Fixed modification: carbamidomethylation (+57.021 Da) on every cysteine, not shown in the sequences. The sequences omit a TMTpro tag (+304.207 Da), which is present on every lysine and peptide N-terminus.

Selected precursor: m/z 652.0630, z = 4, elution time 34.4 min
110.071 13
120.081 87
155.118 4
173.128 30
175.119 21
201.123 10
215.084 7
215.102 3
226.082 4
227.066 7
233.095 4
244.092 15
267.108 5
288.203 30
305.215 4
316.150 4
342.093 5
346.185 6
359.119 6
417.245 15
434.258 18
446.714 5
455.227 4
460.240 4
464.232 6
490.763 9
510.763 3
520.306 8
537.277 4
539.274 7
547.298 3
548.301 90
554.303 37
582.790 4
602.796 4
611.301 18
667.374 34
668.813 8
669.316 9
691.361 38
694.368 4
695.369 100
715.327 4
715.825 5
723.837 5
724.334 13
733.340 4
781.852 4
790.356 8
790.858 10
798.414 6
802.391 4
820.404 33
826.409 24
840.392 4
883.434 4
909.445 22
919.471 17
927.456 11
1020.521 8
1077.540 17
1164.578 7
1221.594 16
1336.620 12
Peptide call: ENFMTVDQDGSGTVEHHELR 0.99
Modified residues: only the fixed ones | Formula: C103[13C]7H170N30[15N]2O39S | Monoisotopic mass: 2604.2199 Da | Protein: Grancalcin (GCA, P28676) | Residues: 126-145 | Species: Homo sapiens | Neutral mass: 2604.223 Da | Residues whose order the peaks leave open: D7-Q8
Annotated peaks: b3+ (695.369), b2+ (548.301), imm. F (120.081), y5+ (691.361), y4+ (554.303), a3+ (667.374), y6+ (820.404), int. TV-CO (173.128), y2+ (288.203), b4+ (826.409), b5-H2O+ (909.445), y1+ (175.119), b1+ (434.258), y11++ (611.301), y7+ (919.471), y9+ (1077.540), y11+ (1221.594), y3+ (417.245), int. DQ (244.092), y13-NH3++ (724.334), imm. H (110.071), y12+ (1336.620), b5+ (927.456), int. TV (201.123), y14++ 13C (790.858), y12++ 13C (669.316), y14++ (790.356), a2+ (520.306), y8+ (1020.521), y12++ (668.813), y10+ (1164.578), int. MT-H2O (215.084), y9++ (539.274), y5++ (346.185), int. DQD (359.119), a4+ (798.414), y13-H2O++ (723.837), int. EH (267.108), int. MT (233.095), int. TVD (316.150), cleaved tag (305.215), y4-NH3+ (537.277), y7++ (460.240), y10++ (582.790), y6-H2O+ (802.391), y8++ (510.763), int. VD (215.102)

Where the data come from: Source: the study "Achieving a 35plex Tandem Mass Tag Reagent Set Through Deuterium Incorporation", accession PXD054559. The sample originates from Homo sapiens. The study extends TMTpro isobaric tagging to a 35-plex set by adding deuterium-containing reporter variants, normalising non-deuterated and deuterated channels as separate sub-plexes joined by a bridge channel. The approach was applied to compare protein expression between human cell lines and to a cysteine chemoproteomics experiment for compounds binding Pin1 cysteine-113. Recorded for this sample: material: cells. The peptides result from digestion with trypsin. Ions fragmented via HCD.